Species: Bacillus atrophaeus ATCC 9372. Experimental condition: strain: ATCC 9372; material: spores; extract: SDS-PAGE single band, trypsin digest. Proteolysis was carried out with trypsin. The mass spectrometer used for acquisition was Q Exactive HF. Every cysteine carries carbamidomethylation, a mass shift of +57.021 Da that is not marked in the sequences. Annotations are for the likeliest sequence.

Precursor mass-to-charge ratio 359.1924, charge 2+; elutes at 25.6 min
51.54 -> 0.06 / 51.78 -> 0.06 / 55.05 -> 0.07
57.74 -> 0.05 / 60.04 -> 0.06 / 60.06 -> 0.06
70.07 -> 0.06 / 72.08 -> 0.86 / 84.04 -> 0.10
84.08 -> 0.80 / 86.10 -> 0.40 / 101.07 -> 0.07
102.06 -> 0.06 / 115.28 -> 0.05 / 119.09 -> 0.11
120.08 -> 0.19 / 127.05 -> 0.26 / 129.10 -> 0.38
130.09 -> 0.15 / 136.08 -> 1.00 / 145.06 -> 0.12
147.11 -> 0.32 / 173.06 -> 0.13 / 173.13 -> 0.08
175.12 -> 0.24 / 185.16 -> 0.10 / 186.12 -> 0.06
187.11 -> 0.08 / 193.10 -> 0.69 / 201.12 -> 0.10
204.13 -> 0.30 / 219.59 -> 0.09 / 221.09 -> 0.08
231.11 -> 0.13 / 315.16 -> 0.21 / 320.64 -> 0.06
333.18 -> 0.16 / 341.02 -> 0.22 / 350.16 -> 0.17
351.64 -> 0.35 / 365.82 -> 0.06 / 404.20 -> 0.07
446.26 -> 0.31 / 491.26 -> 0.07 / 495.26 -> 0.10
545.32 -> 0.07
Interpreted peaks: 147.11 [y1], 204.13 [y2], 333.18 [y3], 446.26 [y4], 545.32 [y5], 173.06 [b2], 129.10 [y1-18], 130.09 [y1-17], 186.12 [y2-18], 187.11 [y2-17], 315.16 [y3-18], 145.06 [a2], 72.08 [imm. V], 84.04 [imm. E-18], 84.08 [imm. K-17], 86.10 [imm. L/I], 102.06 [imm. E]
Top candidate: GDVLEGK (very strong)
Modified residues: none
Calculated monoisotopic mass: 716.3705 Da
Matched intensity: 49%
Bond coverage: 5 of 6
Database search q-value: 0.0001
Source protein: 30S ribosomal protein S1 (rpsA, A0ABN3ZBF6)
Protein positions: 273-279
Observed mass: 716.370 Da
Residues whose order the peaks leave open: G1-D2